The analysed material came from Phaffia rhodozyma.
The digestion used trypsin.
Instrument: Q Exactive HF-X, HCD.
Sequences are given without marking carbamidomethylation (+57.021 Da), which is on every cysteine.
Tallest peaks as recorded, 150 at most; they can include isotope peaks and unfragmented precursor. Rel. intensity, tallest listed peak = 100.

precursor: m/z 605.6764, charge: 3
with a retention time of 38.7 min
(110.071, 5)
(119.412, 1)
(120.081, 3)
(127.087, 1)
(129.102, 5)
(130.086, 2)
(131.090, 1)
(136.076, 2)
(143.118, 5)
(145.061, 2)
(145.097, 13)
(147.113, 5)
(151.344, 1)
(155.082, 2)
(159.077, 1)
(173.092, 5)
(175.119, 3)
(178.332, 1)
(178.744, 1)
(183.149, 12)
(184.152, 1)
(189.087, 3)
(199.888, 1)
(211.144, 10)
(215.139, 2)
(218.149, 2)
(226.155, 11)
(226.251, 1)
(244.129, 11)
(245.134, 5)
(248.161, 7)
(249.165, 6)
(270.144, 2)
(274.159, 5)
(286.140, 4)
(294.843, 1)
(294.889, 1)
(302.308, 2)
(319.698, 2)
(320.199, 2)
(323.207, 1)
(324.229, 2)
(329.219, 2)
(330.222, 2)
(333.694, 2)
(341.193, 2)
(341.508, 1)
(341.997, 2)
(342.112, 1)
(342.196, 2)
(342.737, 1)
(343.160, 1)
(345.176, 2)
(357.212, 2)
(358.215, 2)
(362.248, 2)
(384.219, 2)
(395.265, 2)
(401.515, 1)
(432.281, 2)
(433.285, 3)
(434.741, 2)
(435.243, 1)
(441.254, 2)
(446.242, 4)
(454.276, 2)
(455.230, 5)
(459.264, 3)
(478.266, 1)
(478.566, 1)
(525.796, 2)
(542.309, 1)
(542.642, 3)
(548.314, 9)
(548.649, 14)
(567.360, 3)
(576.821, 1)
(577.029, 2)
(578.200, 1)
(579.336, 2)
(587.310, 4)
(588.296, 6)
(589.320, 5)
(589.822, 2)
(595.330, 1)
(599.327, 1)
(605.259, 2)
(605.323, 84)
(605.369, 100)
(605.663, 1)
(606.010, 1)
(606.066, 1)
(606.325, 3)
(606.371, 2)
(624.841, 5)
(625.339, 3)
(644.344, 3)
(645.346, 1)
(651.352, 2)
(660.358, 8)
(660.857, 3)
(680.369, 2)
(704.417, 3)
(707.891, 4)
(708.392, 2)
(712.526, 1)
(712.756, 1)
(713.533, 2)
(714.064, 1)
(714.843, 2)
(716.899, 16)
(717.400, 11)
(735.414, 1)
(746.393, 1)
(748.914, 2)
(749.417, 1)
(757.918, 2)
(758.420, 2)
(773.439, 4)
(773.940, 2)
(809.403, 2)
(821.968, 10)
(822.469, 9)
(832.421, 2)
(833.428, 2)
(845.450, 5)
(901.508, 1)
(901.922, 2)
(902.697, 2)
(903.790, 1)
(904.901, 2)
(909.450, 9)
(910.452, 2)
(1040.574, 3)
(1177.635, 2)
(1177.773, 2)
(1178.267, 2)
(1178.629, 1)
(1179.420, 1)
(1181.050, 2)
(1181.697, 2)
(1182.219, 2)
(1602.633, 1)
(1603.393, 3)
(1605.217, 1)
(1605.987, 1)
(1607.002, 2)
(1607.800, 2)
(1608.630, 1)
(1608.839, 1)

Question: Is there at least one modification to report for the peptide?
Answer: No.

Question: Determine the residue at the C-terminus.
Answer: Lysine (K)

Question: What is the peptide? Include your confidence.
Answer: TAPILAAHGAAHHLLGHK
Estimated confidence: 99%

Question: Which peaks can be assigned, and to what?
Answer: 110.07 -> H immonium | 129.10 -> y1-H2O | 130.09 -> y1-NH3 | 145.10 -> a2 | 147.11 -> y1 | 155.08 -> b2-H2O | 173.09 -> b2 | 270.14 -> b3 | 324.23 -> int. PIL | 341.19 -> y3 | 395.27 -> int. APIL | 454.28 -> y4 | 548.31 -> y16 3+ | 548.65 -> y16 3+ M+1 | 589.32 -> y11 2+ | 589.82 -> y11 2+ M+1 | 660.36 -> y13 2+ | 660.86 -> y13 2+ M+1 | 704.42 -> y6 | 716.90 -> y14 2+ | 717.40 -> y14 2+ M+1 | 773.44 -> y15 2+ | 773.94 -> y15 2+ M+1 | 821.97 -> y16 2+ | 822.47 -> y16 2+ M+1 | 1040.57 -> y10 | 1177.64 -> y11 | 1178.63 -> y11 M+1